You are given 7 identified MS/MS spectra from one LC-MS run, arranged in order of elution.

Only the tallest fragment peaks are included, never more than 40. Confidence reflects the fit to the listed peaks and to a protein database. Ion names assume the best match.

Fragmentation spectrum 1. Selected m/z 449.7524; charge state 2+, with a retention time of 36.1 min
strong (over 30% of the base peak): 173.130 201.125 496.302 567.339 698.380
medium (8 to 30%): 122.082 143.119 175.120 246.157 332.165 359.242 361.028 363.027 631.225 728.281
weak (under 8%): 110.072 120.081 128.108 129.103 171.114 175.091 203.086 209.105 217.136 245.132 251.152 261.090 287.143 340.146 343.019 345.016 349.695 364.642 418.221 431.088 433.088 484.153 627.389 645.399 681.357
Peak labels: 175.120 y1, 246.157 y2, 359.242 y3, 496.302 y4, 567.339 y5, 698.380 y6, 349.695 y6^2, 201.125 b2, 332.165 b3, 681.357 y6-NH3, 173.130 a2, 175.091 MA-CO internal, 203.086 MA internal, 209.105 AH internal, 217.136 IM-CO internal, 245.132 IM internal, 251.152 HL internal, 340.146 MAH internal, 110.072 imm H
Candidate: SIMAHLAR
Match confidence: 99%
Chemical formula: C38H67N13O10S | Error: +5.3 ppm | Share of listed intensity explained: 74% | Species: Homo sapiens | Neutral mass: 897.490 Da | Order not shown by the fragments: S1-I2

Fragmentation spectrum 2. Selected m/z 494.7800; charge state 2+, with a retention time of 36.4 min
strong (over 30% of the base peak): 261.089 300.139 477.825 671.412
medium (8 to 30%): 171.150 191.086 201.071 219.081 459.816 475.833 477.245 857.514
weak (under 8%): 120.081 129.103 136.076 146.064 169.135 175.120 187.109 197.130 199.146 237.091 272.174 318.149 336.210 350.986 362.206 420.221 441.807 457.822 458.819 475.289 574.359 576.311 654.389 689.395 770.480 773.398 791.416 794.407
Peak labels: 362.206 y3, 475.289 y4, 574.359 y5, 671.412 y6, 336.210 y6^2, 770.480 y7, 857.514 y8, 219.081 b2, 318.149 b3, 129.103 y1-H2O, 654.389 y6-NH3, 201.071 b2-H2O, 300.139 b3-H2O, 191.086 a2, 169.135 VP-CO internal, 187.109 SV internal, 197.130 VP internal
Candidate: MSVPVLNTK
Match confidence: 99%
Chemical formula: C43H77N11O13S | Error: +3.2 ppm | Share of listed intensity explained: 48% | Species: Homo sapiens | Neutral mass: 987.545 Da | Order not shown by the fragments: N7-K9

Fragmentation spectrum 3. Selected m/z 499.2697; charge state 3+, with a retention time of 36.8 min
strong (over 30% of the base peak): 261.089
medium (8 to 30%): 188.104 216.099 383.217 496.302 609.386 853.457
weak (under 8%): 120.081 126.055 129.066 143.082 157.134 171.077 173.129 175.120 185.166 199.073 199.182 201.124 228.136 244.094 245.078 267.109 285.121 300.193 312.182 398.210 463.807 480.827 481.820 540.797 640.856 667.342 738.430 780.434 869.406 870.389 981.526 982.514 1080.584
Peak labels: 175.120 y1, 312.182 y2, 383.217 y3, 496.302 y4, 609.386 y5, 738.430 y6, 853.457 y7, 981.526 y8, 1080.584 y9, 540.797 y9^2, 640.856 y11^2, 216.099 b2, 199.073 b2-NH3, 285.121 b3-H2O, 398.210 b4-H2O, 869.406 b8-H2O, 870.389 b8-NH3, 188.104 a2, 173.129 SI-CO internal, 201.124 SI internal, 228.136 VQ internal, 244.094 QD internal, 245.078 DE internal, 300.193 SIV internal
Candidate: NTSIVQDEILAHR
Match confidence: 99%
Chemical formula: C63H106N20O22 | Error: +5.5 ppm | Share of listed intensity explained: 52% | Species: Homo sapiens | Neutral mass: 1494.787 Da | Order not shown by the fragments: N1-T2, S3-I4

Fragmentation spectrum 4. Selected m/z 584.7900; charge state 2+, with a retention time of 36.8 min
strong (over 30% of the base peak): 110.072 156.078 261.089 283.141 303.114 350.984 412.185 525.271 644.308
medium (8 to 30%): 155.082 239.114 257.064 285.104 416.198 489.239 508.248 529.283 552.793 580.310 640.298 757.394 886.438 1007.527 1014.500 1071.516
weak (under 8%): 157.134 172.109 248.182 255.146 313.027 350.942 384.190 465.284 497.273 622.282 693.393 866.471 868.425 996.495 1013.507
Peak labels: 156.078 y1, 303.114 y2, 416.198 y3, 529.283 y4, 644.308 y5, 757.394 y6, 886.438 y7, 1014.500 y8, 1071.516 y9, 155.082 b2, 283.141 b3, 412.185 b4, 525.271 b5, 640.298 b6, 866.471 b8, 1013.507 b9, 239.114 y2-CH4SO, 285.104 y2-H2O, 465.284 y4-CH4SO, 580.310 y5-CH4SO, 693.393 y6-CH4SO, 868.425 y7-H2O, 996.495 y8-H2O, 1007.527 y9-CH4SO, 508.248 b5-NH3, 622.282 b6-H2O, 255.146 a3, 384.190 a4, 497.273 a5, 552.793 prec-CH4SO^2, 489.239 DLLM(ox) internal, 110.072 imm H
Candidate: PGQEIDLLM(ox)H
Match confidence: 99%
Chemical formula: C50H81N13O17S | Error: +5.2 ppm | Share of listed intensity explained: 78% | Species: Homo sapiens | Neutral mass: 1167.565 Da | Order not shown by the fragments: none

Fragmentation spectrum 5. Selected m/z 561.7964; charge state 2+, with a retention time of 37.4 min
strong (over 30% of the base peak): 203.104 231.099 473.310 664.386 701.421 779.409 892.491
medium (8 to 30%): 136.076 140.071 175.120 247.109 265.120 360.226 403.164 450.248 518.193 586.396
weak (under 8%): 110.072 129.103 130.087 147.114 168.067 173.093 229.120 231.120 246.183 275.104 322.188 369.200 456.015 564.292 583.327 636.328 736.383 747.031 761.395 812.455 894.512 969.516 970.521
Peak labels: 175.120 y1, 322.188 y2, 450.248 y3, 664.386 y5, 779.409 y6, 892.491 y7, 231.099 b2, 761.395 y6-H2O, 203.104 a2, 229.120 ID internal
Candidate: TEIDTLQFR
Match confidence: 99%
Chemical formula: C49H79N13O17 | Error: +5.8 ppm | Share of listed intensity explained: 53% | Species: Homo sapiens | Neutral mass: 1121.578 Da | Order not shown by the fragments: T1-E2, T5-L6

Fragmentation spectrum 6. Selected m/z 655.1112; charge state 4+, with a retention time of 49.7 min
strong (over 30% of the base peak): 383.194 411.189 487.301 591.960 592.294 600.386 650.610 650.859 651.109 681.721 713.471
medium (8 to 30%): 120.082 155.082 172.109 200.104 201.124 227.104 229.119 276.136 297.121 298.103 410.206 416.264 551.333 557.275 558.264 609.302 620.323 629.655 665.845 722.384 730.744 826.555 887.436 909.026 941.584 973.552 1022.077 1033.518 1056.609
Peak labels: 416.264 y3, 487.301 y4, 600.386 y5, 713.471 y6, 826.555 y7, 941.584 y8, 1056.609 y9, 909.026 y16^2, 973.552 y17^2, 1022.077 y18^2, 681.721 y18^3, 730.744 y19^3, 200.104 b2, 297.121 b3-H2O, 298.103 b3-NH3, 410.206 b4-H2O, 411.189 b4-NH3, 557.275 b5-H2O, 558.264 b5-NH3, 887.436 b16-H2O^2, 172.109 a2, 650.610 prec-H2O^4, 650.859 prec-NH3^4, 201.124 DL-CO internal, 227.104 PE internal, 229.119 DL internal, 120.082 imm F, 651.109 prec-NH3^4 13C
Candidate: QADLFPEGTIRPVHDDILIAQLR
Match confidence: 99%
Chemical formula: C117H189N33O35 | Error: +5.1 ppm | Share of listed intensity explained: 74% | Species: Homo sapiens | Neutral mass: 2616.416 Da | Order not shown by the fragments: Q1-A2, D3-L4, G8-H14, Q21-R23

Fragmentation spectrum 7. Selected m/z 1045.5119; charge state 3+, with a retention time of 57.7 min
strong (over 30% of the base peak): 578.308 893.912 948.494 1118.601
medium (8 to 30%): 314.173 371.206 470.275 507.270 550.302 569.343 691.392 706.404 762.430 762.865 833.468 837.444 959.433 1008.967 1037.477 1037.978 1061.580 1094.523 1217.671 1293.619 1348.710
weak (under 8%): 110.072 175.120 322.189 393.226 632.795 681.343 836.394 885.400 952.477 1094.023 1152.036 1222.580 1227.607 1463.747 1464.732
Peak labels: 175.120 y1, 322.189 y2, 393.226 y3, 507.270 y4, 578.308 y5, 691.392 y6, 762.430 y7, 833.468 y8, 948.494 y9, 1061.580 y10, 1118.601 y11, 1217.671 y12, 1348.710 y13, 1463.747 y14, 371.206 b3, 470.275 b4, 569.343 b5, 706.404 b6, 837.444 b7, 952.477 b8, 762.865 b13^2, 836.394 b14^2, 893.912 b15^2, 959.433 b16^2, 1008.967 b17^2, 1037.477 b18^2, 1094.023 b19^2, 1222.580 b22^2, 632.795 b11-H2O^2, 885.400 b15-NH3^2, 314.173 VDV internal, 110.072 imm H, 1037.978 b18^2 13C, 1094.523 b19^2 13C
Candidate: RVDVVHMDENSLEFDMVGIDAAIANAFR
Match confidence: 99%
Chemical formula: C135H212N38O44S2 | Error: +5.7 ppm | Share of listed intensity explained: 94% | Species: Homo sapiens | Neutral mass: 3133.514 Da | Order not shown by the fragments: R1-D3, E9-E13

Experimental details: The biological source of the sample is Homo sapiens. Peptide fragmentation: HCD.